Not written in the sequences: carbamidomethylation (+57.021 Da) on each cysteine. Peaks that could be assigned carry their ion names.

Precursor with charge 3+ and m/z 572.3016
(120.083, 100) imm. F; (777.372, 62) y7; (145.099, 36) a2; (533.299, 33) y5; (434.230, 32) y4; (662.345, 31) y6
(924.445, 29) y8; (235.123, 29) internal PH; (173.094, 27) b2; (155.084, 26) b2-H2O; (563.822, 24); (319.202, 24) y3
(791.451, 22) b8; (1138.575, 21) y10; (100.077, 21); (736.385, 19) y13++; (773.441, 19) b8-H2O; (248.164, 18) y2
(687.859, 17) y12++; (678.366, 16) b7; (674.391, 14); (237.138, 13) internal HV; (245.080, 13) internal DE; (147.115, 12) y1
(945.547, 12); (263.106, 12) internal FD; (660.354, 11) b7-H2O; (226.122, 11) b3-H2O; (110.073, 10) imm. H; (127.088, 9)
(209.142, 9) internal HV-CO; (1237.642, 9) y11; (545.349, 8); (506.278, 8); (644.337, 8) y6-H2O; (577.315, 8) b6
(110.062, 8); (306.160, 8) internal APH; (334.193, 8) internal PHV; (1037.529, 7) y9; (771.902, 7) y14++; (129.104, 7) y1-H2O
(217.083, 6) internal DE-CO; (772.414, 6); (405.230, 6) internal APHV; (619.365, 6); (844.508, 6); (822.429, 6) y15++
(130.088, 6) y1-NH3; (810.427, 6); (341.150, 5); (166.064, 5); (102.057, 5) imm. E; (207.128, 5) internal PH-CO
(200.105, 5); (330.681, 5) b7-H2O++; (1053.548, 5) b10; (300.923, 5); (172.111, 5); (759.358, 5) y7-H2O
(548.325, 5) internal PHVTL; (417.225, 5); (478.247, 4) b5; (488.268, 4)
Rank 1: ATAPHVTLFDEVDATK, 99%
PTMs: none | Monoisotopic mass: 1713.8574 Da | Share of listed intensity explained: 83% | Order taken from the database: none

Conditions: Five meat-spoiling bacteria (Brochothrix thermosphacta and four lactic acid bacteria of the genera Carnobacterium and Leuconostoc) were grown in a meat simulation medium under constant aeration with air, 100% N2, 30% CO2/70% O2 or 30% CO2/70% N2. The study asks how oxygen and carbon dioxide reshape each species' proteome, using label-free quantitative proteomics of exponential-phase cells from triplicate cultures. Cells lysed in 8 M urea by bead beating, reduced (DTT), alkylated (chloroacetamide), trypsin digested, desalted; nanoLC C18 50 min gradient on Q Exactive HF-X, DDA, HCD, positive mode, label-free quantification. The protease used was trypsin. Spectra were acquired by HCD fragmentation; the instrument was Q Exactive HF-X.